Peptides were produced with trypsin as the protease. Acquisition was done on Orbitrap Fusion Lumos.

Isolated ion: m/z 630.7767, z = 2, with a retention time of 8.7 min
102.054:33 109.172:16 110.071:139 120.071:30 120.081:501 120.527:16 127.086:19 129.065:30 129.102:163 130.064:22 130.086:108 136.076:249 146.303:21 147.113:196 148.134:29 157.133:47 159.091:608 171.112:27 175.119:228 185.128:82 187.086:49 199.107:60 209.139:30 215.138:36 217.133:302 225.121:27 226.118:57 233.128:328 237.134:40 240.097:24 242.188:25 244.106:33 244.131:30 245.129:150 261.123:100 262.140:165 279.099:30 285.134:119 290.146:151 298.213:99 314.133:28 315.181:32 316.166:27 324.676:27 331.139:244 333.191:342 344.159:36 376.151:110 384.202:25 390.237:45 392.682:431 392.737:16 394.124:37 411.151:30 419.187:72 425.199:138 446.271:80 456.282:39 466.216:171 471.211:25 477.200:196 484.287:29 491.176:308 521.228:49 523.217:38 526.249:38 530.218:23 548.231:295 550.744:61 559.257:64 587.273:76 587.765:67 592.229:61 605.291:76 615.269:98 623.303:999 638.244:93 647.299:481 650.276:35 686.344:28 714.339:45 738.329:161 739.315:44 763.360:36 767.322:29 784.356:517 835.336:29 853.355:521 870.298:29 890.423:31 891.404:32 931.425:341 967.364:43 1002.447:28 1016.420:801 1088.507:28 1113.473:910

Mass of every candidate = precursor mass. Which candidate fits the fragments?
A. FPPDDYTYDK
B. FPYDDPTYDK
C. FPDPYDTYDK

Answer: B
Matched ions (b and y): 7 for A, 12 for B and 7 for C.

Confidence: 0.99
Peak identities: [(120.08, "imm(F)"), (129.10, "y1-H2O"), (130.09, "y1-NH3"), (136.08, "imm(Y)"), (147.11, "y1"), (171.11, "internal-PT-CO"), (199.11, "internal-PT"), (217.13, "a2"), (233.13, "internal-PY-CO"), (244.13, "y2-H2O"), (245.13, "b2"), (261.12, "internal-PY"), (262.14, "y2"), (279.10, "internal-YD"), (314.13, "internal-DPT"), (376.15, "internal-PYD"), (394.12, "internal-YDD"), (425.20, "y3"), (477.20, "internal-DPTY"), (491.18, "internal-PYDD"), (523.22, "b4"), (526.25, "y4"), (548.23, "y9-H2O^2"), (605.29, "y5-H2O"), (623.30, "y5"), (638.24, "b5"), (738.33, "y6"), (853.36, "y7"), (1016.42, "y8"), (1113.47, "y9")]